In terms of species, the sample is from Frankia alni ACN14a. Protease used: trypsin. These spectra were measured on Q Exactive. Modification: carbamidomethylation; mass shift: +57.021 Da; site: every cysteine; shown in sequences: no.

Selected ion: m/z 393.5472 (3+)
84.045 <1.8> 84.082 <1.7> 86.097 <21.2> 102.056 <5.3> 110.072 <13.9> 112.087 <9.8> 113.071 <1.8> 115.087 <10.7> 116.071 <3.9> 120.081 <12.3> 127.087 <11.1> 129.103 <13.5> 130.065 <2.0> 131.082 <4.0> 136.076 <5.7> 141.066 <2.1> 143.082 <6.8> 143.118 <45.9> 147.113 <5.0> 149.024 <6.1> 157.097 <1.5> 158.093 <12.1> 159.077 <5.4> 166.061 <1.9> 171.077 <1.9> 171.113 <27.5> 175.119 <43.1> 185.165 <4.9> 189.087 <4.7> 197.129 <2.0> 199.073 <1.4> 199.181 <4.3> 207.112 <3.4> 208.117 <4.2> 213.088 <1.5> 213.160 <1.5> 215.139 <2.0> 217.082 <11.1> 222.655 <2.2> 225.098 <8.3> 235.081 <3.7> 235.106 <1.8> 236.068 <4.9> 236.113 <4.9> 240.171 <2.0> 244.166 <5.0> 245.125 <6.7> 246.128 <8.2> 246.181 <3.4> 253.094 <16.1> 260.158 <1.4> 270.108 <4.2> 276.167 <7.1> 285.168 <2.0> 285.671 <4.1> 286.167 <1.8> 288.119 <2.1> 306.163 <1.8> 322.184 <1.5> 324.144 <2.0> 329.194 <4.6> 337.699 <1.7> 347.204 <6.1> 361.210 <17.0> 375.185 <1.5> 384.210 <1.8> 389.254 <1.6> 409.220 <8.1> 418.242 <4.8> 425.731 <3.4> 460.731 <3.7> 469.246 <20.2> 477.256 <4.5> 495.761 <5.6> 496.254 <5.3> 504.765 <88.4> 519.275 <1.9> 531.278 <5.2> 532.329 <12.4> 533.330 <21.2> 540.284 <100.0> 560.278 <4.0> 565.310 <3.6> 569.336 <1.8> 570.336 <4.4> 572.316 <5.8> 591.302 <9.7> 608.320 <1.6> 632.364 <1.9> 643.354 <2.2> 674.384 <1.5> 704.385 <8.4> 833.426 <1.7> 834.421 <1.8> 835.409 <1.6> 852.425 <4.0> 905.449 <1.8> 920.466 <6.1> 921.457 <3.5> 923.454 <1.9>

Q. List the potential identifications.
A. VAASELNYRR
Match probability: 0.99

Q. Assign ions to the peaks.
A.
y1 175.119
y5^2 361.210
y6^2 425.731
y7^2 469.246
y8^2 504.765
y9^2 540.284
b2 171.113
y1-NH3 158.093
y3-NH3 477.256
y4-NH3 591.302
y5-NH3 704.385
y6-NH3 833.426
y7-NH3 920.466
y7-NH3^2 460.731
y8-H2O^2 495.761
y8-NH3^2 496.254
y9-H2O^2 531.278
a2 143.118
internal-AA-CO 115.087
internal-AS-CO 131.082
internal-AS-H2O 141.066
internal-AA 143.082
internal-AS 159.077
internal-SE-CO 189.087
internal-SE-H2O 199.073
internal-SE 217.082
internal-ASE-H2O 270.108
internal-ASE 288.119
imm(E-H2O) 84.045
imm(L/I) 86.097
imm(E) 102.056
imm(R-NH3) 112.087
imm(Y) 136.076

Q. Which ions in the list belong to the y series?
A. y1, y5, y6, y7, y8 and y9.

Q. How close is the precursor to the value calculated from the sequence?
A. We calculate m/z 393.5474, so the error is -0.5 ppm.